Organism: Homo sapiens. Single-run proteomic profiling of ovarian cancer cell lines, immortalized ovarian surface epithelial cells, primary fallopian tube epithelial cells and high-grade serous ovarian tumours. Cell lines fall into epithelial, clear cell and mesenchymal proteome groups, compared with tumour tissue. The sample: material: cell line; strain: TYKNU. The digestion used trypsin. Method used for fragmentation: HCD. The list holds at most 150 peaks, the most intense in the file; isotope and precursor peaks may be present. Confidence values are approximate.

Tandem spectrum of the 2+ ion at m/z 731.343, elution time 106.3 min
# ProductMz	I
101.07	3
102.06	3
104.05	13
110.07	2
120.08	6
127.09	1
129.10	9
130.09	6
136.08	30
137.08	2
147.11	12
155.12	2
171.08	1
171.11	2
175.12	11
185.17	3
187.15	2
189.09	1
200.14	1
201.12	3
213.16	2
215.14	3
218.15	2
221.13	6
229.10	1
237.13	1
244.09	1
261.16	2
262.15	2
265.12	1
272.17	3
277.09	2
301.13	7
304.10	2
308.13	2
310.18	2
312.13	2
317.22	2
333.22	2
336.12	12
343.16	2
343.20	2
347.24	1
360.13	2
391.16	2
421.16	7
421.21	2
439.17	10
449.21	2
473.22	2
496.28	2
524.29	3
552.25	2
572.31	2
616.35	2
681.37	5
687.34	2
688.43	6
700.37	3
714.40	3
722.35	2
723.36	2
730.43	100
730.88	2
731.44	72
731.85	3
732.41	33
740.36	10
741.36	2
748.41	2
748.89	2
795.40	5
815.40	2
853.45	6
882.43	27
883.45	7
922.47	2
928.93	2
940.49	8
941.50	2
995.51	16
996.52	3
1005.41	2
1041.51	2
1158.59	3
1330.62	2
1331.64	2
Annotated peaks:
147.11 y1 +K
333.22 y3 +SV
496.28 y4 +Y
681.37 y6 +AN
795.40 y7 +N
882.43 y8 +S
995.51 y9 +I
1158.59 y10 +Y
1330.62 y12 +N(+0.98)G
304.10 b3 +MN(+0.98)G
129.10 y1-H2O
130.09 y1-NH3
722.35 parent-H2O²⁺
336.12 int N(+0.98)GY
421.21 int GYIS
104.05 immonium M
136.08 immonium Y
137.08 immonium Y isotope
996.52 y9 isotope
Leading candidate: MN(+0.98)GYISNANYSVK (prob. 99%)
Mods: deamidation on N2
Chemical formula: C63H96N16O22S
Theoretical neutral mass: 1460.6606 Da
Share of listed intensity explained: 28%
Cleavages seen: 9 of 12
Taxon: Homo sapiens